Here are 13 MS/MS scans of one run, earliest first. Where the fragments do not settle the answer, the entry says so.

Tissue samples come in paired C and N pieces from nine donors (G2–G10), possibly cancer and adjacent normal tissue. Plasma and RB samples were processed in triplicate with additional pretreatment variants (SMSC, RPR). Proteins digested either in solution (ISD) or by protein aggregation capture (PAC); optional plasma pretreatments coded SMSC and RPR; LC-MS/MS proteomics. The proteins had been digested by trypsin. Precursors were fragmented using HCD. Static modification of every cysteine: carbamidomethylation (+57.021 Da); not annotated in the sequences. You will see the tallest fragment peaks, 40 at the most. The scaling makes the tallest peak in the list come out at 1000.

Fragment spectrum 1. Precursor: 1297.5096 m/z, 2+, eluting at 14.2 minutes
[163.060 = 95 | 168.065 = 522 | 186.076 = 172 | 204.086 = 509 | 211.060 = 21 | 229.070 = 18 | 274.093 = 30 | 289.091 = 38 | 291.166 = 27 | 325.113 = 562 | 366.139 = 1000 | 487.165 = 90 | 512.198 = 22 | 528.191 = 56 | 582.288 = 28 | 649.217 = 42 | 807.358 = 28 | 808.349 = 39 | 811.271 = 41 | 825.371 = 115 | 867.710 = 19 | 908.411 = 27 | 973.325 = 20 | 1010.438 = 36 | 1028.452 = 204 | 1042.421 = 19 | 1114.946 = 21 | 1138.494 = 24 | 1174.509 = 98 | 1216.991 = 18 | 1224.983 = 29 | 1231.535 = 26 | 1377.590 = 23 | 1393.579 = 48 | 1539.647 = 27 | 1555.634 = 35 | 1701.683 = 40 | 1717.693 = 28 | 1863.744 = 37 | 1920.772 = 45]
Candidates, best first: {"ENGSFSGK, glycosylated (about 1769 Da of glycan, composition uncertain)": "90%"}
What each peak is: [(291.17, "y3"), (582.29, "y6"), (168.07, "oxonium HexNAc-2H2O"), (186.08, "oxonium HexNAc-H2O"), (204.09, "oxonium HexNAc"), (366.14, "oxonium HexHexNAc"), (512.20, "oxonium HexHexNAcFuc"), (528.19, "oxonium Hex2HexNAc"), (825.37, "Y0"), (1028.45, "Y1"), (1174.51, "Y1+Fuc"), (1231.54, "Y2"), (1377.59, "Y2+Fuc"), (1393.58, "Y3"), (1555.63, "Y4"), (1717.69, "Y5")]

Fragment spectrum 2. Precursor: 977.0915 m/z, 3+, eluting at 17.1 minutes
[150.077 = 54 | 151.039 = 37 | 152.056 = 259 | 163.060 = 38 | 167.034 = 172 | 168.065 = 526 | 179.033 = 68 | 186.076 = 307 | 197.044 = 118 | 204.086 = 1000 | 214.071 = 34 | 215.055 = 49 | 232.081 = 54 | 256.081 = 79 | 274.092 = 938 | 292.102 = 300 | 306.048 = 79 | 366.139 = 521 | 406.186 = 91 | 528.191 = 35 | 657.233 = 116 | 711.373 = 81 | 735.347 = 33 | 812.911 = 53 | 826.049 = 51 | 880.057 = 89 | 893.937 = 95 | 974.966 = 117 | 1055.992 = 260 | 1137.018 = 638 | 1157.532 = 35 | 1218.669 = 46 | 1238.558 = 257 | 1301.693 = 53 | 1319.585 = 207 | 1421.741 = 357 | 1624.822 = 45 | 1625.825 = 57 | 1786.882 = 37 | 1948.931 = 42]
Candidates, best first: {"KKN[Glycan:HexNAc3Hex5NeuAc1]ITLDCAR": "90%"}
Molecular formula: C115H197N21O64S
Calculated mass: 2928.2527 Da
Precursor error: -0.0 ppm
Stretches of unproven order: K1-I4, T5-D7, C8-R10
What each peak is: [(406.19, "y3"), (735.35, "y6"), (168.07, "oxonium HexNAc-2H2O"), (186.08, "oxonium HexNAc-H2O"), (204.09, "oxonium HexNAc"), (274.09, "oxonium NeuAc-H2O"), (292.10, "oxonium NeuAc"), (366.14, "oxonium HexHexNAc"), (528.19, "oxonium Hex2HexNAc"), (657.23, "oxonium HexHexNAcNeuAc"), (711.37, "Y1++"), (812.91, "Y2++"), (893.94, "Y3++"), (974.97, "Y4++"), (1055.99, "Y5++"), (1218.67, "Y0"), (1421.74, "Y1"), (1624.82, "Y2"), (1786.88, "Y3"), (1948.93, "Y4"), (1625.83, "Y2 M+1")]

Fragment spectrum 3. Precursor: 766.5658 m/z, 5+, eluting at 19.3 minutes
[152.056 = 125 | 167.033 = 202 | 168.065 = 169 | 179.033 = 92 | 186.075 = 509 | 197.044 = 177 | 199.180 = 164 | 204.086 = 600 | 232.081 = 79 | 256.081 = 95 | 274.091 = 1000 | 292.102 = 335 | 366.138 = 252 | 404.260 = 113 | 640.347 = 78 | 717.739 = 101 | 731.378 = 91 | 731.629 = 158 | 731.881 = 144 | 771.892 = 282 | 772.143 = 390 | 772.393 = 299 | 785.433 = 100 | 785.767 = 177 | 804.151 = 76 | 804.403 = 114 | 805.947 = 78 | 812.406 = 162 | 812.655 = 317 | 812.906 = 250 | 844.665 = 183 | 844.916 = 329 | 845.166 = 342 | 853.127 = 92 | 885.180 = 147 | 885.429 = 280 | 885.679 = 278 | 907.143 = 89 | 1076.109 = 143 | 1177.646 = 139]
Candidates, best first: not identified

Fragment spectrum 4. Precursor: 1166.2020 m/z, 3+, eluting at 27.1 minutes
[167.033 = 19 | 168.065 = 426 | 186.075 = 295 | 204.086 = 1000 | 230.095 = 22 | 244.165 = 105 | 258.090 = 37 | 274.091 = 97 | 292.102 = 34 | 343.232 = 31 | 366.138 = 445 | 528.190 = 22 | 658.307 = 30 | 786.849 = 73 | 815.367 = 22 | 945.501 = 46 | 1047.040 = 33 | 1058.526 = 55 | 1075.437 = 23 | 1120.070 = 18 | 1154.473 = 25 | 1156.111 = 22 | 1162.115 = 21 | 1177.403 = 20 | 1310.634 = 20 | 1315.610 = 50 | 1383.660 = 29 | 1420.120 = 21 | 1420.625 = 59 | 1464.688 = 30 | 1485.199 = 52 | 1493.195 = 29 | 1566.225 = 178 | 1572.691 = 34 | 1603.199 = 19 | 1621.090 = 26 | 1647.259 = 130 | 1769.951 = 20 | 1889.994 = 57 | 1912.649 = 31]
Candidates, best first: unidentified

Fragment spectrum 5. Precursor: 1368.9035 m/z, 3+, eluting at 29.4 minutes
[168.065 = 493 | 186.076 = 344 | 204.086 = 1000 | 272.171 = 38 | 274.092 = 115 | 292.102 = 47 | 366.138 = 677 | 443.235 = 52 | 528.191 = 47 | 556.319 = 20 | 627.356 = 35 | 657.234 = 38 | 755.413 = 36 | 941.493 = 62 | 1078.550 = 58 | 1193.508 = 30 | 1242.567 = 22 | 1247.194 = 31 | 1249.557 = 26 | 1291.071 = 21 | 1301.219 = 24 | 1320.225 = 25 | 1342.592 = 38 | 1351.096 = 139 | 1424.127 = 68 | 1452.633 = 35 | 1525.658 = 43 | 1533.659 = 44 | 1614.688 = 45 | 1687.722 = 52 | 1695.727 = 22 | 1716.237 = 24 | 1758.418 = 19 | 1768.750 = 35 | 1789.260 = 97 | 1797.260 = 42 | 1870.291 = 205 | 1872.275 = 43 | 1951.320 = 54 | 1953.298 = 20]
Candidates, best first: {"CSGDGLDSDGNQTLHWQAIGNPR carrying about 1607 Da of N-glycan of unsettled composition": "90%"}
What each peak is: [(272.17, "y2"), (443.24, "y4"), (556.32, "y5"), (627.36, "y6"), (755.41, "y7"), (941.49, "y8"), (1078.55, "y9"), (168.07, "oxonium HexNAc-2H2O"), (186.08, "oxonium HexNAc-H2O"), (204.09, "oxonium HexNAc"), (366.14, "oxonium HexHexNAc"), (528.19, "oxonium Hex2HexNAc"), (1249.56, "Y0++"), (1351.10, "Y1++"), (1424.13, "Y1+Fuc++"), (1452.63, "Y2++"), (1525.66, "Y2+Fuc++"), (1533.66, "Y3++"), (1614.69, "Y4++"), (1695.73, "Y5++")]

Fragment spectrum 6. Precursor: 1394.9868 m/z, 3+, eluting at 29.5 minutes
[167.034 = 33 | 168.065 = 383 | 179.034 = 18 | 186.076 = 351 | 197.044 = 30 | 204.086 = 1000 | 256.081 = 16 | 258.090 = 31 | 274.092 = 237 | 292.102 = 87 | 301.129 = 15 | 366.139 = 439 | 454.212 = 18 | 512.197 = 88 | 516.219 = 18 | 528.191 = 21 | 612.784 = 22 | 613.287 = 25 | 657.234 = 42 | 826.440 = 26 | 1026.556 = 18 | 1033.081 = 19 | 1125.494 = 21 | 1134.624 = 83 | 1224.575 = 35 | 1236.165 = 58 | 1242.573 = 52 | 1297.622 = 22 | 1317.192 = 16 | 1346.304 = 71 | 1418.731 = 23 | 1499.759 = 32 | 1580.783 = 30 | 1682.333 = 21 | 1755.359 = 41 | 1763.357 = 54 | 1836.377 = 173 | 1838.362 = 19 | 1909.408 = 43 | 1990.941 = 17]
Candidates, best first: unassigned

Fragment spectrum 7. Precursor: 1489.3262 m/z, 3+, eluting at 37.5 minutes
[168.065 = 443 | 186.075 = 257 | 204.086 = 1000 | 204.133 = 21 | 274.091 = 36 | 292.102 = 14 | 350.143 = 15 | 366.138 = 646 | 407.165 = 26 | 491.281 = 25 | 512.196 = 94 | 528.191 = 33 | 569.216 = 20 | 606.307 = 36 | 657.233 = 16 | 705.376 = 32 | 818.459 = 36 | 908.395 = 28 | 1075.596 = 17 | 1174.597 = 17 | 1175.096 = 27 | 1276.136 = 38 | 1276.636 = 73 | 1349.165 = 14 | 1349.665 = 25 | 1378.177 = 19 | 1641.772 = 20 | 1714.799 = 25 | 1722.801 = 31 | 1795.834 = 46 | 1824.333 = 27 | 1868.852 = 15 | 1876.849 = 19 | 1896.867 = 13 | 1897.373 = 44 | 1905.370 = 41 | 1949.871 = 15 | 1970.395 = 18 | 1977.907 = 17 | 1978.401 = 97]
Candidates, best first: {"GLTLQNSQWMNGTVIVDSTVGK carrying about 2118 Da of N-glycan of unsettled composition": "90%"}
What each peak is: [(204.13, "y2"), (491.28, "y5"), (606.31, "y6"), (705.38, "y7"), (818.46, "y8"), (1075.60, "y11"), (168.07, "oxonium HexNAc-2H2O"), (186.08, "oxonium HexNAc-H2O"), (204.09, "oxonium HexNAc"), (366.14, "oxonium HexHexNAc"), (512.20, "oxonium HexHexNAcFuc"), (528.19, "oxonium Hex2HexNAc"), (1174.60, "Y0++"), (1276.14, "Y1++"), (1349.17, "Y1+Fuc++"), (1175.10, "Y0++ M+1"), (1276.64, "Y1++ M+1"), (1349.67, "Y1+Fuc++ M+1")]

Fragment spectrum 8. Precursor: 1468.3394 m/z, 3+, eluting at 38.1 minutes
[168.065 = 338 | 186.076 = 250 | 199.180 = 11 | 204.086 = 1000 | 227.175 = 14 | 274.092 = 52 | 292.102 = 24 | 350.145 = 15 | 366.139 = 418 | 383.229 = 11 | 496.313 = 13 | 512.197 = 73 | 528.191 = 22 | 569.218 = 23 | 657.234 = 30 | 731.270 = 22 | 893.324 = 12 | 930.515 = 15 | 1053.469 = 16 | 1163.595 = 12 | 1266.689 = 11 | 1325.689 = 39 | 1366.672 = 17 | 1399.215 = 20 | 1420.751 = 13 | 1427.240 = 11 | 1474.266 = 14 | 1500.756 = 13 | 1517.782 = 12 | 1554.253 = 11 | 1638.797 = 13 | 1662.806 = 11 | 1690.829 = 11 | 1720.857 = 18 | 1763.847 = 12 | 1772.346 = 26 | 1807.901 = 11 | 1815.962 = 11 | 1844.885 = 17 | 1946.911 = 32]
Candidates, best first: unidentified

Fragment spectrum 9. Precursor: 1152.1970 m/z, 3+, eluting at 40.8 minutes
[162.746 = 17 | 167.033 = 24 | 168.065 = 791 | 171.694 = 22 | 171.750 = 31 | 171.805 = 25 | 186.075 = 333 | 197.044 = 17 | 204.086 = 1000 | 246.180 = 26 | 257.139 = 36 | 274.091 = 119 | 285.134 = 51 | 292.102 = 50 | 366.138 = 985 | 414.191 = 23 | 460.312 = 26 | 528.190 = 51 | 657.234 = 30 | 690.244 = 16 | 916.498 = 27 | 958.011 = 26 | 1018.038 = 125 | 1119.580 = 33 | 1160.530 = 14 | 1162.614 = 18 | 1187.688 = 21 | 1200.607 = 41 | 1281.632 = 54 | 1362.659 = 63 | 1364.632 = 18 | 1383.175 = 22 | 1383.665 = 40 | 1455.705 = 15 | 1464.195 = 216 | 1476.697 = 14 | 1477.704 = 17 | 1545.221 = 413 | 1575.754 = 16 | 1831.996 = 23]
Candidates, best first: {"HFFNVSDELALVTIVK carrying about 1623 Da of N-glycan of unsettled composition": "90%"}
What each peak is: [(246.18, "y2"), (460.31, "y4"), (1187.69, "y11"), (285.13, "b2"), (1160.53, "b10"), (414.19, "b3-H2O"), (257.14, "a2"), (168.07, "oxonium HexNAc-2H2O"), (186.08, "oxonium HexNAc-H2O"), (204.09, "oxonium HexNAc"), (366.14, "oxonium HexHexNAc"), (528.19, "oxonium Hex2HexNAc"), (916.50, "Y0++"), (1018.04, "Y1++"), (1119.58, "Y2++"), (1200.61, "Y3++"), (1281.63, "Y4++"), (1362.66, "Y5++"), (1832.00, "Y0")]

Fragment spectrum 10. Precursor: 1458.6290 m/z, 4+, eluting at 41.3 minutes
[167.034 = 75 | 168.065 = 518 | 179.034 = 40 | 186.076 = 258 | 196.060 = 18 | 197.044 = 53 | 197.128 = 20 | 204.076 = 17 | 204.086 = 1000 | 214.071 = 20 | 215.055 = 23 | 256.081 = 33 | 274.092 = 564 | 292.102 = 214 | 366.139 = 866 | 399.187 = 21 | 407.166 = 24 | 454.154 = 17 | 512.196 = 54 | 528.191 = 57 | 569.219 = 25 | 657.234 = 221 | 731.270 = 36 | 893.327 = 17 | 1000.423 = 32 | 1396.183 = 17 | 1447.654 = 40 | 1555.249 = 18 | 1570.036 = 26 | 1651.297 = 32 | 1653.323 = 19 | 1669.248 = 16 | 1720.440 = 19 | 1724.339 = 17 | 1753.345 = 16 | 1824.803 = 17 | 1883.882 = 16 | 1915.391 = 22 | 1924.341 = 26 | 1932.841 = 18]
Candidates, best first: none found

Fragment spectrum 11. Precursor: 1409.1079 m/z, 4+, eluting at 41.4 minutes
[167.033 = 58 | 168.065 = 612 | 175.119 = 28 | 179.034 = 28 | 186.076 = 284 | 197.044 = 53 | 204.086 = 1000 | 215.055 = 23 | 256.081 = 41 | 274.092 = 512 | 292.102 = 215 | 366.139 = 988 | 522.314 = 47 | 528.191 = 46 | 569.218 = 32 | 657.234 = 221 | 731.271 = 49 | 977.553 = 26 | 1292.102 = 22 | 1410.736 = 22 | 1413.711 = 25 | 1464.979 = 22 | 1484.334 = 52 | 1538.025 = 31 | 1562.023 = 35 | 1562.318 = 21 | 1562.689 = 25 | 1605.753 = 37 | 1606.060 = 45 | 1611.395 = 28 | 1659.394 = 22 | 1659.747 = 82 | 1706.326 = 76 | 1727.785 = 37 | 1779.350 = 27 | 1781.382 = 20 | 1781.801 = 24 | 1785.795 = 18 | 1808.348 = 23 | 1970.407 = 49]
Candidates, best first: unassigned

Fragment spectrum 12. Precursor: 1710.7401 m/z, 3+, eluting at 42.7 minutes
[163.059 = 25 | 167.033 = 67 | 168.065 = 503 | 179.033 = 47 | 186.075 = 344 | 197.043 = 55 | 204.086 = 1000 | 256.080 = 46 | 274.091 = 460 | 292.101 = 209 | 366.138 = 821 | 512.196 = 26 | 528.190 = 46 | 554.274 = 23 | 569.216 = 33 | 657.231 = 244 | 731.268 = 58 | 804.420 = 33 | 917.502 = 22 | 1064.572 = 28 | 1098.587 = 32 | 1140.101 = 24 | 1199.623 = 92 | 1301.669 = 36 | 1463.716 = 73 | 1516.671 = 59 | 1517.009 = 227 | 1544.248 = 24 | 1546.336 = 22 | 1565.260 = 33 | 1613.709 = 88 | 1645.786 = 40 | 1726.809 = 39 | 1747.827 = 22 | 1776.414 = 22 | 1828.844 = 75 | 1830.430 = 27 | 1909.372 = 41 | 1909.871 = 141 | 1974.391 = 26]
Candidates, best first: {"LGSFEGLVNLTFIHLQHNR with an N-glycan of about 2935 Da, composition not settled": "90%"}
What each peak is: [(554.27, "y4"), (804.42, "y6"), (917.50, "y7"), (1064.57, "y8"), (168.07, "oxonium HexNAc-2H2O"), (186.08, "oxonium HexNAc-H2O"), (204.09, "oxonium HexNAc"), (274.09, "oxonium NeuAc-H2O"), (292.10, "oxonium NeuAc"), (366.14, "oxonium HexHexNAc"), (528.19, "oxonium Hex2HexNAc"), (657.23, "oxonium HexHexNAcNeuAc"), (1199.62, "Y1++"), (1544.25, "Y5++")]

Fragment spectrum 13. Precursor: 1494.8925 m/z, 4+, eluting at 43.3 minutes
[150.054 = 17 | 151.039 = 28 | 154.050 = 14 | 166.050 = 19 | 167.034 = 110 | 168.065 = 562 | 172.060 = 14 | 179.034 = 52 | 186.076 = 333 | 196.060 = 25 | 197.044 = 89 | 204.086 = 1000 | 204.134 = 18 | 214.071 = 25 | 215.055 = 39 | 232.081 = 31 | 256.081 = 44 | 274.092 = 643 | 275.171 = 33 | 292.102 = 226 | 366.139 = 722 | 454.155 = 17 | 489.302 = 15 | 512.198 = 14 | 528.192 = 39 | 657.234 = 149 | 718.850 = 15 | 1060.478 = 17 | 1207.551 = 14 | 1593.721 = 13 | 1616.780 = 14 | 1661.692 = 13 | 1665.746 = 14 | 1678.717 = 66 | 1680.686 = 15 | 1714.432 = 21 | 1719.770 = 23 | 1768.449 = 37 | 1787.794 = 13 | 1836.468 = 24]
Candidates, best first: no peptide assigned